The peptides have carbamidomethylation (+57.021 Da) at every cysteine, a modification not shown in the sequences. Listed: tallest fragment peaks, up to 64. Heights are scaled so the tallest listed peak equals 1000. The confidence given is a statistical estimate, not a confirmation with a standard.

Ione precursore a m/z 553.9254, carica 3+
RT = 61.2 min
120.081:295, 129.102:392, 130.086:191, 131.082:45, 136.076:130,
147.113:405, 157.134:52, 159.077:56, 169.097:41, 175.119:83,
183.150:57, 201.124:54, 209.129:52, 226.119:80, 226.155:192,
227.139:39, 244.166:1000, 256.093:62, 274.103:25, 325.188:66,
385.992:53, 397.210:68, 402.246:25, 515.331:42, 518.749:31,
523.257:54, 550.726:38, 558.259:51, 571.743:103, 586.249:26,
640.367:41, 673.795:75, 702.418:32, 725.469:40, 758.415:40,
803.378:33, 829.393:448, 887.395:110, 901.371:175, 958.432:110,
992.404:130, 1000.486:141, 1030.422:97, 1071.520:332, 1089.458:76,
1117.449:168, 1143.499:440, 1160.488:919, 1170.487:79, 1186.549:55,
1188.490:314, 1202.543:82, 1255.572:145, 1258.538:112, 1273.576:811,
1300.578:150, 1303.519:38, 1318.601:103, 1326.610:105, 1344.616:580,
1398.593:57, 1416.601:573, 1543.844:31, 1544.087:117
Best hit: ASDIEGVFYPAIDPK with a calcium ion in place of two protons (+37.947 Da); the site is not settled (confidence 0.90)
Source protein: Pyruvate, phosphate dikinase (ppdK, A0A0B7GVS2) | Measured neutral mass: 1658.754 Da
Explained peaks:
- immonium F, 120.08
- y1-H2O, 129.10
- y1-NH3, 130.09
- a2, 131.08
- immonium Y, 136.08
- y1, 147.11
- b2, 159.08
- PA internal, 169.10
- y2-H2O, 226.16
- y2-NH3, 227.14
- y2, 244.17
- b3-H2O, 256.09
- b3, 274.10
- PAID internal, 397.21
- y6, 640.37
- a10, 1089.46
- b10, 1117.45
- a11, 1160.49
- b11-H2O, 1170.49
- b11, 1188.49
- y11-H2O, 1255.57
- y11, 1273.58
- b13-H2O, 1398.59
- b13, 1416.60

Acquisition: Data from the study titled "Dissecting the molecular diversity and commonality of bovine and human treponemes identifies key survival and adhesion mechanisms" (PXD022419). Experimental condition: organism: Treponema phagedenis; material: cell pellet. Protease used: trypsin. The experiment used Q Exactive as its mass spectrometer.